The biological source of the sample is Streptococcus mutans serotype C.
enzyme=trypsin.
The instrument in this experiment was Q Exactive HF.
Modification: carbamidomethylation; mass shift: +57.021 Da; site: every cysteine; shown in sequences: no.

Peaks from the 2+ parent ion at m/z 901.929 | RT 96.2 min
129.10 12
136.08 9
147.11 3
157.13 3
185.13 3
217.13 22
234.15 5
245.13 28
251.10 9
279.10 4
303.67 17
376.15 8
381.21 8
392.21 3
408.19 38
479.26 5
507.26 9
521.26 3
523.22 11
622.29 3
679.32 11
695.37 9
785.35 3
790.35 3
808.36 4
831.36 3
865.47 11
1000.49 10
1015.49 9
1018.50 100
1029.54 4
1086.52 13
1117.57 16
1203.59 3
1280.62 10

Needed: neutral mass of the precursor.
1801.843 Da, i.e. (m/z − 1.00728) × 2.

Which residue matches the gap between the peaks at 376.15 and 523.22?
A difference of 147.07 is observed; it matches phenylalanine (F), residue mass 147.07.

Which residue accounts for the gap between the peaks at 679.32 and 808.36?
The two peaks differ by 129.04; this matches glutamate (E), residue mass 129.04.

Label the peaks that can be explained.
129.10 y1-H2O, 136.08 immonium Y, 147.11 y1, 217.13 internal-PF-CO, 245.13 internal-PF, 251.10 a2, 279.10 b2, 376.15 b3, 392.21 y4, 408.19 internal-YPF, 507.26 internal-PFYV, 521.26 y5, 523.22 b4, 622.29 y6, 679.32 y7, 785.35 b6, 790.35 y8-H2O, 808.36 y8, 1000.49 y10-H2O, 1018.50 y10, 1117.57 y11, 1280.62 y12

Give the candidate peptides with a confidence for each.
* DYPFYVPLEGTESTGK | confident, 99%

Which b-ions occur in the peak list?
b2, b3, b4 and b6.

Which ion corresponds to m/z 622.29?
At m/z 622.29: y6, corresponding to the last 6 residues (TESTGK), charge 1+.

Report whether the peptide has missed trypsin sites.
Zero.

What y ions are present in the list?
y1, y4, y5, y6, y7, y8, y10, y11 and y12.